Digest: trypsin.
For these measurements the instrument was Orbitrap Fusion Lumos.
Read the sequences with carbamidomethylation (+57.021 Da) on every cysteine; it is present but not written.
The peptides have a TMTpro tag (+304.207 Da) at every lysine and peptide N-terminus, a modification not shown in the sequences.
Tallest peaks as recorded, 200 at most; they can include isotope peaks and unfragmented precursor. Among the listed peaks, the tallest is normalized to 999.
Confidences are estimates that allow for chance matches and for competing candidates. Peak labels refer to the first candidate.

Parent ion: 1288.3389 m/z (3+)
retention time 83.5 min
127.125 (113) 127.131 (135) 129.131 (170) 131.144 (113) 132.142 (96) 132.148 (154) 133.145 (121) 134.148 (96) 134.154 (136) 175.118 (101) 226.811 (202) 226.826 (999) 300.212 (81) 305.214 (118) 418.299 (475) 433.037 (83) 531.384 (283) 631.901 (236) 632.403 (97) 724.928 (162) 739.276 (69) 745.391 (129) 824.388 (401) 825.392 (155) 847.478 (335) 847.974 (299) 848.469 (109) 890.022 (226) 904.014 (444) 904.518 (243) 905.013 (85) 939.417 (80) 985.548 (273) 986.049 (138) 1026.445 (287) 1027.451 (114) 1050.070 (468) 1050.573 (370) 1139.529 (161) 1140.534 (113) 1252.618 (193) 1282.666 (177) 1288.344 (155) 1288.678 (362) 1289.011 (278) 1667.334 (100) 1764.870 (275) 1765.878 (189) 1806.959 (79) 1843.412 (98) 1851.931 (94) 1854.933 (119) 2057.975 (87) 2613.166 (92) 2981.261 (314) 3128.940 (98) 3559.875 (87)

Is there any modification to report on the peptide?
Negative.

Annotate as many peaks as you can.
418.299	b1
1050.070	b13^2
904.014	b11^2
824.388	y7
1050.573	b13^2+i
1288.678	p^3+i
847.478	b10^2
847.974	b10^2+i
1026.445	y9
531.384	b2
1289.011	p^3+2i
1764.870	y16
985.548	b12^2
904.518	b11^2+i
631.901	b6^2
1252.618	y11
1765.878	y16+i
1282.666	p-17^3
129.131	tag reporter
724.928	b8^2
1139.529	y10
825.392	y7+i
1288.344	p^3
132.148	tag reporter
986.049	b12^2+i
134.154	tag reporter
127.131	tag reporter
133.145	tag reporter
305.214	cleaved tag
1027.451	y9+i
127.125	tag reporter
131.144	tag reporter
1140.534	y10+i
848.469	b10^2+2i
175.118	y1
632.403	b6^2+i
134.148	tag reporter
132.142	tag reporter
905.013	b11^2+2i
939.417	y8

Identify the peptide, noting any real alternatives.
ILPSKDGEMNIYEPTNSIIISDYGSNIDR, near certain, 99%

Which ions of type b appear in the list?
b1, b2, b6, b8, b10, b11, b12 and b13.

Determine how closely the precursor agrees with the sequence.
The calculated value is m/z 1288.3391, and the resulting error is -0.2 ppm.